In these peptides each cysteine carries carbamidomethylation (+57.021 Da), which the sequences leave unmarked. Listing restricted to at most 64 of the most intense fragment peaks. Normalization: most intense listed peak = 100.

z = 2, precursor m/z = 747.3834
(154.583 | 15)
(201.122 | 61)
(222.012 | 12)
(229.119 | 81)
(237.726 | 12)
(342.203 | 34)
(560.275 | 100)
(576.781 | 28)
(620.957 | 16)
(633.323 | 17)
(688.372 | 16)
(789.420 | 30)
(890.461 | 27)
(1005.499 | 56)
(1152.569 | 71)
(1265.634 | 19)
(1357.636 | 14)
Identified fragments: 560.275 -> y5 | 688.372 -> y6 +K | 789.420 -> y7 +T | 890.461 -> y8 +T | 1005.499 -> y9 +D | 1152.569 -> y10 +F | 576.781 -> y10 2+ | 1265.634 -> y11 +I | 633.323 -> y11 2+ | 229.119 -> b2 +DI | 342.203 -> b3 +I | 201.122 -> a2
Possible identities:
1. DIIFDTTKPSNSR - 99%
Chemical formula: C64H104N18O23
Bond coverage: 7 of 12
Observed mass: 1492.752 Da
Residues the ladder does not order: D1-I2, P9-R13

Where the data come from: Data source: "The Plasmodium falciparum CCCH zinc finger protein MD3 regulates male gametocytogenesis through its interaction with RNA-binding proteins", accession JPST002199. The sample: organism: Plasmodium falciparum. The digestion used trypsin. Fragmentation: HCD.